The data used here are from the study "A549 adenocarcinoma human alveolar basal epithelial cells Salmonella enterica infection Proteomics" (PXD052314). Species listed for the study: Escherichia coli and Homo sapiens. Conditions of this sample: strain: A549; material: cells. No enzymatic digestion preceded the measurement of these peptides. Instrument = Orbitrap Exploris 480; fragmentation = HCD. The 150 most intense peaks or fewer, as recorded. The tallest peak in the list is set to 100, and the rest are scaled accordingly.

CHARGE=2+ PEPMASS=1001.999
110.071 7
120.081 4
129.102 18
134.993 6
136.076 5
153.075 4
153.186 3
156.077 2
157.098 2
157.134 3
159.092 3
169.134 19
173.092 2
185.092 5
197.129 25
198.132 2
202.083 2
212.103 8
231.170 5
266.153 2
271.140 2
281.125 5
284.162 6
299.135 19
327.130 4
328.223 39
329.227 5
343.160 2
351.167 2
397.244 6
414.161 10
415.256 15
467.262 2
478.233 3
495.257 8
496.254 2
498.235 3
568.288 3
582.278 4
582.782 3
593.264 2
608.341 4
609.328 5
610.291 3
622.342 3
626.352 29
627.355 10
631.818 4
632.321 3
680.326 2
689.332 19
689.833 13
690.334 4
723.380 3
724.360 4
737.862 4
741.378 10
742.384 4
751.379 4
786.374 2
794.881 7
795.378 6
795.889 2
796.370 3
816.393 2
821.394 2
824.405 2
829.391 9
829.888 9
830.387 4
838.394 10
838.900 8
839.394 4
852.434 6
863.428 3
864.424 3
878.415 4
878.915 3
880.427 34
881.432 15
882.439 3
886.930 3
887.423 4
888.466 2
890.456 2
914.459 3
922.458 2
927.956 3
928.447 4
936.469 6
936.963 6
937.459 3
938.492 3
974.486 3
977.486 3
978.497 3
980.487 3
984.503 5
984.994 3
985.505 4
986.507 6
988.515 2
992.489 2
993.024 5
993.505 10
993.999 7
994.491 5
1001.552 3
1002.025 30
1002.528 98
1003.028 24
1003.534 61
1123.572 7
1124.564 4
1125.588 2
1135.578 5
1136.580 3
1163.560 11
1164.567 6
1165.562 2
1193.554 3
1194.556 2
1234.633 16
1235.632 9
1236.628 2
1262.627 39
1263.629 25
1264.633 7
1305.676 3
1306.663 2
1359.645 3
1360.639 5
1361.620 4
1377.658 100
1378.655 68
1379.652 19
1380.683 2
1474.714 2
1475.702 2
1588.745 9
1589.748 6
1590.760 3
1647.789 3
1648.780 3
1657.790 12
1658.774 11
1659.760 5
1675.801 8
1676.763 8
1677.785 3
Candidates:
1) ALGSHREEPWVDPNSPVL | 99%
PTMs: none
Theoretical neutral mass: 2001.9908 Da
Matched intensity: 64%
Bonds covered: 11 of 17
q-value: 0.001
Stretches of unproven order: A1-R6, V17-L18
Assigned peaks: 110.071 = imm(H), 157.098 = int SP-CO, 157.134 = a2, 159.092 = imm(W), 169.134 = int PV-CO, 185.092 = int SP, 197.129 = int PV, 198.132 = int PV 13C, 202.083 = int NS, 212.103 = int PN, 231.170 = y2, 281.125 = int PNS-H2O, 284.162 = int SPV, 299.135 = int PNS, 327.130 = int DPN, 328.223 = y3, 329.227 = y3 13C, 397.244 = y4-H2O, 414.161 = int DPNS, 415.256 = y4, 495.257 = int PNSPV, 498.235 = int PWVD, 582.278 = b10++, 582.782 = b10++ 13C, 608.341 = y6-H2O, 609.328 = y6-NH3, 622.342 = b6, 626.352 = y6, 627.355 = y6 13C, 631.818 = b11++, 632.321 = b11++ 13C, 680.326 = b12-H2O++, 689.332 = b12++, 689.833 = b12++ 13C, 690.334 = b12++ 13C2, 724.360 = y7-NH3, 737.862 = b13++, 741.378 = y7, 742.384 = y7 13C, 751.379 = b7, 786.374 = b14-NH3++, 794.881 = b14++, 795.378 = b14++ 13C, 829.391 = b15-H2O++, 829.888 = b15-H2O++ 13C, 830.387 = b15-H2O++ 13C2, 838.394 = b15++, 838.900 = b15++ 13C, 839.394 = b15++ 13C2, 852.434 = a8, 878.415 = b16-NH3++, 878.915 = b16-NH3++ 13C, 880.427 = b8, 881.432 = b8 13C, 882.439 = b8 13C2, 886.930 = b16++, 977.486 = b9, 978.497 = b9 13C, 1123.572 = y10, 1163.560 = b10, 1164.567 = b10 13C, 1165.562 = b10 13C2, 1234.633 = a11, 1235.632 = a11 13C, 1236.628 = a11 13C2, 1262.627 = b11, 1263.629 = b11 13C, 1264.633 = b11 13C2, 1359.645 = b12-H2O, 1360.639 = b12-NH3, 1377.658 = b12, 1378.655 = b12 13C, 1379.652 = b12 13C2, 1474.714 = b13, 1588.745 = b14, 1589.748 = b14 13C, 1590.760 = b14 13C2, 1647.789 = a15, 1648.780 = a15 13C, 1657.790 = b15-H2O, 1675.801 = b15